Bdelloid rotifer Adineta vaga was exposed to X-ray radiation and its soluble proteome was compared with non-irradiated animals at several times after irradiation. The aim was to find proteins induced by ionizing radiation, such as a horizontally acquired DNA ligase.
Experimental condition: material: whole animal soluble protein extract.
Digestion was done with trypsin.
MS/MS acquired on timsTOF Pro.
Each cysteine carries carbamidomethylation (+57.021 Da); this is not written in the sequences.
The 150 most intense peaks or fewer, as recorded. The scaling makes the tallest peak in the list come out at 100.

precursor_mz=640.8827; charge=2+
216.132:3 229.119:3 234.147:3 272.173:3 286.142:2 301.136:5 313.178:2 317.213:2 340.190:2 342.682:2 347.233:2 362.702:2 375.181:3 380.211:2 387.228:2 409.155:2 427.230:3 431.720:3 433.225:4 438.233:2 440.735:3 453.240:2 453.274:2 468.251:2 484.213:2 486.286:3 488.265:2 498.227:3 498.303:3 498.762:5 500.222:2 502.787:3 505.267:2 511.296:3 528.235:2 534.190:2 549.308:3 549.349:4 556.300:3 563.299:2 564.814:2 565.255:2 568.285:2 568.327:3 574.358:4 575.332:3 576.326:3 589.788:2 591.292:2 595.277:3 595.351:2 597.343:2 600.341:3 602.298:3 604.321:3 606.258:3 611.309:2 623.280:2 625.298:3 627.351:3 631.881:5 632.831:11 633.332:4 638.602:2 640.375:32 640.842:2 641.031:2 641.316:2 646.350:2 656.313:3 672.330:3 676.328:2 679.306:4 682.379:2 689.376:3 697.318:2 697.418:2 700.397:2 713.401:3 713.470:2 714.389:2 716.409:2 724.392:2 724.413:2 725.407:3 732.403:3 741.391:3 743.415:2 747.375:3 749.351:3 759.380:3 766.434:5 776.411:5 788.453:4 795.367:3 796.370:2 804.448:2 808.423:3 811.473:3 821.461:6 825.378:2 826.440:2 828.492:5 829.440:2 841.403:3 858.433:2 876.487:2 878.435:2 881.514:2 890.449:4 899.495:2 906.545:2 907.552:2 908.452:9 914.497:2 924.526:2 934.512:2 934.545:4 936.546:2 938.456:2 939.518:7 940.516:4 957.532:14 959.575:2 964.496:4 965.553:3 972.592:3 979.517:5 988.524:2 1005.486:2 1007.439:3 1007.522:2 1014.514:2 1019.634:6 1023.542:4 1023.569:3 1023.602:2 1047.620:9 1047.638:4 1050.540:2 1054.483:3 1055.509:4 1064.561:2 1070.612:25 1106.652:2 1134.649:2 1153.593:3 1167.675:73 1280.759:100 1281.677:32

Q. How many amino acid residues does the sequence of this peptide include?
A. 11 residues in total.

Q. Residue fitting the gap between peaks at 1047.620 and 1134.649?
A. The gap amounts to 87.029; the matching residue is serine (S) at residue mass 87.032.

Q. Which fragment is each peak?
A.
ion	m/z
y2 +SK	234.147
y3 +I	347.233
y6 +RPL	713.470
y7 +D	828.492
y8 +E	957.532
y9 +I	1070.612
y10 +P	1167.675
b4	453.274
b6 +DR	724.392
b6(2+)	362.702
b7 +P	821.461
b8 +L	934.545
b9 +I	1047.620
b10 +S	1134.649
y2-18	216.132
y7-17	811.473
y8-18	939.518
y10-18(2+)	575.332
a8	906.545
a10	1106.652
prec-18(2+)	631.881
prec	1280.759
int. PIE	340.190
int. EDRP	498.227
y8-18 iso1	940.516

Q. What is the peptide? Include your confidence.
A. LPIEDRPLISK
Posterior probability: 99%

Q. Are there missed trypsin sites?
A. There are none.

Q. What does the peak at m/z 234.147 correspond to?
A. Assignment for m/z 234.147: y2, i.e. the last 2 residues (SK), charge 1+.